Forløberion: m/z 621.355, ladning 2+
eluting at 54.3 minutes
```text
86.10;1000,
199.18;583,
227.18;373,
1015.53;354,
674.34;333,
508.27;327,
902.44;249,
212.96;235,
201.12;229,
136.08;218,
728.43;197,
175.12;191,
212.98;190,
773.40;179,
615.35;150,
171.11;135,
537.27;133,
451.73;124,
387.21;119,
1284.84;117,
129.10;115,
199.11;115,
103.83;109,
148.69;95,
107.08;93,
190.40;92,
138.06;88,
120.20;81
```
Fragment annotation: y1 175.12, y4 537.27, y5 674.34, y6 773.40, y6^2+ 387.21, y7 902.44, y7^2+ 451.73, y8 1015.53, y8^2+ 508.27, b2 227.18, a2 199.18, imm. L/I 86.10
Assignment: LILEVHQFSR
Estimated confidence: near certain
Elemental formula: C57H92N16O15 | Matched intensity: 64% | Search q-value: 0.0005 | Organism: Bos taurus | Neutral mass: 1240.695 Da | Residues whose order the peaks leave open: Q7-S9

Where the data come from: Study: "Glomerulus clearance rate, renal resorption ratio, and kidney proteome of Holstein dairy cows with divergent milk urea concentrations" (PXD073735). The material is from Bos taurus. Experimental condition: strain: German Holstein; material: kidney cortex and medulla; medium: total mixed ration, 15% crude protein. Protein digestion was performed with trypsin. Tandem mass spectra were obtained on Q Exactive HF.